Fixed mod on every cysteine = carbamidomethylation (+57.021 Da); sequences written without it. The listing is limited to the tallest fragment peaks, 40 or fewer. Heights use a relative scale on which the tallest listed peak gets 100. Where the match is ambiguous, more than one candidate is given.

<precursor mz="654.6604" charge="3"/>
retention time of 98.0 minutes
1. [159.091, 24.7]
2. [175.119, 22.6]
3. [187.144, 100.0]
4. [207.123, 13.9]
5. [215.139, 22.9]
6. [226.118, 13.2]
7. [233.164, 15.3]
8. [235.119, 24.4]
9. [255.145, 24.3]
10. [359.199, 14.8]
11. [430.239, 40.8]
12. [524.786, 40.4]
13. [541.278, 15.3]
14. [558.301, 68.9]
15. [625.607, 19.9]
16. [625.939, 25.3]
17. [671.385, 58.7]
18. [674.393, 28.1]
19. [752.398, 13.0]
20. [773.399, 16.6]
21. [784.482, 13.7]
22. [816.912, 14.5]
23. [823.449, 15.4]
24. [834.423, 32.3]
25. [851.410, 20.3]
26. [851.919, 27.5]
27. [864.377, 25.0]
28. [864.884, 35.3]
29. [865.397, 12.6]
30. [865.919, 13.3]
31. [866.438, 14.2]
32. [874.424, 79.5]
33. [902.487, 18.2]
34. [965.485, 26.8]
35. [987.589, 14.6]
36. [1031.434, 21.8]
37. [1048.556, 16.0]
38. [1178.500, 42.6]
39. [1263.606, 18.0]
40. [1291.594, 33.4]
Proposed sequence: TLDS[Formyl]WRDEFLIQASPR
Confidence in the match: possible, 60%
Runners-up: none
What each peak is: {"imm(W)": 159.091, "y1": 175.119, "a2": 187.144, "b2": 215.139, "y2-NH3": 255.145, "y3": 359.199, "y4": 430.239, "y5-NH3": 541.278, "y5": 558.301, "y6": 671.385, "y7": 784.482, "y13^2+": 816.912, "y14-NH3^2+": 865.919, "y14^2+": 874.424, "b8": 1031.434, "b9": 1178.500, "a10": 1263.606, "b10": 1291.594}

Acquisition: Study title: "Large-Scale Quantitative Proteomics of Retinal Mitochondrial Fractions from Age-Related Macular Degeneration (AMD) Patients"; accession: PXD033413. The material is from Homo sapiens. Experimental condition: material: retinal pigment epithelium, organelle-enriched fraction; clinical group: no AMD (Minnesota Grading System stage 1). The enzyme used for digestion was trypsin. The instrument in this experiment was Orbitrap Fusion Lumos.